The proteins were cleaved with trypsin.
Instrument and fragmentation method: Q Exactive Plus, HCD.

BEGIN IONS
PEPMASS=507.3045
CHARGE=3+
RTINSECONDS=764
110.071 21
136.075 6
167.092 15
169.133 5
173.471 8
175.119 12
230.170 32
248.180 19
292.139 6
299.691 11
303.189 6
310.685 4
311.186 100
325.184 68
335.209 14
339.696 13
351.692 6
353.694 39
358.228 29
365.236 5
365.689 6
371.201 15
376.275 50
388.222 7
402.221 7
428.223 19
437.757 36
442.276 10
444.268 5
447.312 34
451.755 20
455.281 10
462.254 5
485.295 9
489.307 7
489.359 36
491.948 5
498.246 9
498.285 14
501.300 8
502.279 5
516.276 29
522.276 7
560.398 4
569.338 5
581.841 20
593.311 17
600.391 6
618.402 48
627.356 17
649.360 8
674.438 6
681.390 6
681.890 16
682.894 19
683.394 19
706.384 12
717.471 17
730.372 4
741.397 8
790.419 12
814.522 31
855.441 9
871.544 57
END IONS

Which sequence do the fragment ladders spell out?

The precursor's neutral mass is 1518.892 Da, given m/z 507.3045 and charge 3+.

y ladder as read from the C-terminus, with water plus a proton (19.018) as the base:
y1 376.275: +357.257 = K(+229.16)
y2 489.359: +113.084 = L/I
y3 618.402: +129.043 = E
y4 717.471: +99.069 = V
y5 814.522: +97.051 = P
y6 871.544: +57.022 = G
The whole peptide (MH+) lies 648.35 above the last y ion, matching a gap, left open

b series (read from the N-terminus; start 1.007, a proton):
b1 358.228: +357.221 = Q with the terminal +229.16
b2 455.281: +97.053 = P
b3 649.360: +194.079 = H(+57.02)
b4 706.384: +57.024 = G

Match = [TMT6plex]-QPH[Carbamidomethyl]GPVELK[TMT6plex], mass (calc.) = 1518.892 Da. The masses do not tell L from I, so that choice is not read from the ladders.

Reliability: highly likely
Annotated peaks: immonium H (110.071) | whole tag (230.170) | internal PH[Carbamidomethyl] (292.139) | b3++ (325.184) | b4++ (353.694) | b1+ (358.228) | y1+ (376.275) | b5++ (402.221) | b6++ (451.755) | b2+ (455.281) | y2+ (489.359) | parent-H2O+++ (501.300) | b7++ (516.276) | y8++ (581.841) | y3-H2O+ (600.391) | y3+ (618.402) | b3+ (649.360) | b4+ (706.384) | y4+ (717.471) | y5+ (814.522) | y6+ (871.544)